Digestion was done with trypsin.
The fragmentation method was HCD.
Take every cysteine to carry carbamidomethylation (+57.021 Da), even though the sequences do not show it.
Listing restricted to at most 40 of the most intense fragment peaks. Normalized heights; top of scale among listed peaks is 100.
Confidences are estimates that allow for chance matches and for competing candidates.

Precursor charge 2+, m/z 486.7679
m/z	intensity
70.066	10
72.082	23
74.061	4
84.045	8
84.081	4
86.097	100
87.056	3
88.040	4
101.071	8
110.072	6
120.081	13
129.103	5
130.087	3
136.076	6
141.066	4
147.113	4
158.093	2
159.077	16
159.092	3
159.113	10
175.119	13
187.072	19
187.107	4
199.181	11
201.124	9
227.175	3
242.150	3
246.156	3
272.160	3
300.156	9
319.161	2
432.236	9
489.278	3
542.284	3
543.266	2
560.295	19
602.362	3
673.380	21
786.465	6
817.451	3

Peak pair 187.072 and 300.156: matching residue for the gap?
The gap amounts to 113.084; the matching residue is leucine or isoleucine (L/I) at residue mass 113.084.

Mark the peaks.
84.045 [immonium Q-NH3], 86.097 [immonium L/I], 88.040 [a1], 101.071 [immonium Q], 158.093 [y1-NH3], 159.077 [a2], 159.092 [immonium W], 175.119 [y1], 187.072 [b2], 199.181 [LL-CO internal], 227.175 [LL internal], 242.150 [LQ internal], 246.156 [y2], 272.160 [a3], 300.156 [b3], 432.236 [y3], 542.284 [y4-H2O], 543.266 [y4-NH3], 560.295 [y4], 673.380 [y5], 786.465 [y6]

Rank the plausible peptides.
DALLQWAR
Match confidence: 99%
Lower-ranked matches: none